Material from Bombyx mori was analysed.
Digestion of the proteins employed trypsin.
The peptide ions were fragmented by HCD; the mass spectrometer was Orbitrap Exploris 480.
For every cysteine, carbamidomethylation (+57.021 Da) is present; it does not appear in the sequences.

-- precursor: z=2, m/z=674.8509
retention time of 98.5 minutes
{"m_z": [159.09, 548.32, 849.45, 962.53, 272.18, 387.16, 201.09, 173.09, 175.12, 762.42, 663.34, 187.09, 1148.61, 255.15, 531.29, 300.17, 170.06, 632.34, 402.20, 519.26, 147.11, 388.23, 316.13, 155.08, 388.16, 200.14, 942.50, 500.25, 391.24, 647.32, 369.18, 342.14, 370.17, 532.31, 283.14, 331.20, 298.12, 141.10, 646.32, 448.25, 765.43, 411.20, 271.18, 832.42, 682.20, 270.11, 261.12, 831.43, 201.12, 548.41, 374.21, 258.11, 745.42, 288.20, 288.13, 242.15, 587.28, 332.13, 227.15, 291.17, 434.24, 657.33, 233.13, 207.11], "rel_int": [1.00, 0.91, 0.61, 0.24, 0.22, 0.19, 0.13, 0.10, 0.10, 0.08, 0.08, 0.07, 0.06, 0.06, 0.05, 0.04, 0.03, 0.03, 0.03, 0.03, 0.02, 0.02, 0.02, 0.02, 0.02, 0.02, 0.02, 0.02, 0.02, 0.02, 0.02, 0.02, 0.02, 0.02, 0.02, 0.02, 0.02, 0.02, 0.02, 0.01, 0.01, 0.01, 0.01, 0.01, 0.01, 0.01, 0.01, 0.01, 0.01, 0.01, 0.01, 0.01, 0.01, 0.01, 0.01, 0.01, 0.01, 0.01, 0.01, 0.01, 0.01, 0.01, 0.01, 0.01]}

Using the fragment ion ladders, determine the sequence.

The neutral mass of the precursor (m/z 674.8509, 2+) is 1347.687 Da.

y series from the C-terminal end, starting value H2O + H+ (19.018):
y1 175.12: +156.10 = R
y2 288.20: +113.08 = L/I
y4 548.32: +260.12 = a gap consistent with L/I + M(+15.99), or P + Y
y5 663.34: +115.02 = D
y6 762.42: +99.08 = V
y7 849.45: +87.03 = S
y8 962.53: +113.08 = L/I
y9 1148.61: +186.08 = W
The whole peptide (MH+) lies 200.08 above the last y ion, matching a gap consistent with A + E

The b series is read from the N-terminus and starts from a proton (1.007):
b2 201.09: +200.08 = a gap consistent with A + E
b3 387.16: +186.07 = W
b4 500.25: +113.09 = L/I
b5 587.28: +87.03 = S

Partial sequence: [200.08 Da]WLSVD[260.12 Da]LR. Any L could be I.

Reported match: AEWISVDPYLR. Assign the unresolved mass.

The gap of 200.08 is AE, calculated 200.080.
The gap of 260.12 is PY, calculated 260.116.
Total: 1347.682 Da calculated, 1347.687 Da from the precursor.

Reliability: very high, 99%
Fragment ions: 159.09: W immonium | 173.09: a2 | 175.12: y1 | 201.09: b2 | 201.12: internal-IS | 233.13: internal-PY-CO | 261.12: internal-PY | 271.18: y2-NH3 | 272.18: internal-WI-CO | 288.20: y2 | 298.12: internal-EW-H2O | 300.17: internal-WI | 316.13: internal-EW | 374.21: internal-PYL | 387.16: b3 | 434.24: y3-NH3 | 500.25: b4 | 531.29: y4-NH3 | 548.32: y4 | 587.28: b5 | 646.32: y5-NH3 | 663.34: y5 | 762.42: y6 | 831.43: y7-H2O | 832.42: y7-NH3 | 849.45: y7 | 962.53: y8 | 1148.61: y9